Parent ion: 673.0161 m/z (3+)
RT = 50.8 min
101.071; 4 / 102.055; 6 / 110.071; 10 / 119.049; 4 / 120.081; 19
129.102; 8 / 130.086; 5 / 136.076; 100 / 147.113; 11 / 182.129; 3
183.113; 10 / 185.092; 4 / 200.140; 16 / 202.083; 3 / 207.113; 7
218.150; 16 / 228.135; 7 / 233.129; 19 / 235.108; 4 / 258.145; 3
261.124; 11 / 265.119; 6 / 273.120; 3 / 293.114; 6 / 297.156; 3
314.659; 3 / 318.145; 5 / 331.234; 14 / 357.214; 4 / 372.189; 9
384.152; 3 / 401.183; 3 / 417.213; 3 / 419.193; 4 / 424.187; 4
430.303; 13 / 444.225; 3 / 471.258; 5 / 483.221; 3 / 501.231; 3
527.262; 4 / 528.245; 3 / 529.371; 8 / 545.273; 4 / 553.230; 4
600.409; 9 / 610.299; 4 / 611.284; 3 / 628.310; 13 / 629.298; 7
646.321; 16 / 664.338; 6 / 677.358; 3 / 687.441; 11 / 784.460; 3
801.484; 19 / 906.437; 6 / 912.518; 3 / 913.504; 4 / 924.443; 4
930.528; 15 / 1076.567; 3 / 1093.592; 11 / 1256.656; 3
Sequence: QVSFTTPYYENSAVVIAK
Reliability: secure
Alternatives: none found
Chemical formula: C93H141N21O29 | Intensity explained: 82% | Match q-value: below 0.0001 | Order taken from the database: Q1-V2, S3-T6
Peak identities: 101.071 [a1], 102.055 [imm E], 120.081 [imm F], 129.102 [y1-H2O], 130.086 [y1-NH3], 136.076 [imm Y], 147.113 [y1], 200.140 [a2], 202.083 [int(NS)], 207.113 [int(SF-CO)], 218.150 [y2], 228.135 [b2], 233.129 [int(PY-CO)], 235.108 [int(SF)], 258.145 [int(SAV)], 261.124 [int(PY)], 265.119 [int(YE-CO)], 273.120 [int(NSA)], 293.114 [int(YE)], 297.156 [b3-H2O], 331.234 [y3], 357.214 [int(SAVV)], 372.189 [int(NSAV)], 424.187 [int(PYY)], 430.303 [y4], 444.225 [b4-H2O], 529.371 [y5], 545.273 [b5-H2O], 553.230 [int(PYYE)], 600.409 [y6], 646.321 [b6-H2O], 664.338 [b6], 677.358 [y12^2], 687.441 [y7], 784.460 [y8-NH3], 801.484 [y8], 906.437 [b8-H2O], 912.518 [y9-H2O], 913.504 [y9-NH3], 924.443 [b8], 930.528 [y9], 1076.567 [y10-NH3], 1093.592 [y10], 1256.656 [y11]

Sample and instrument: Protease: trypsin. For these spectra the fragmentation method was HCD.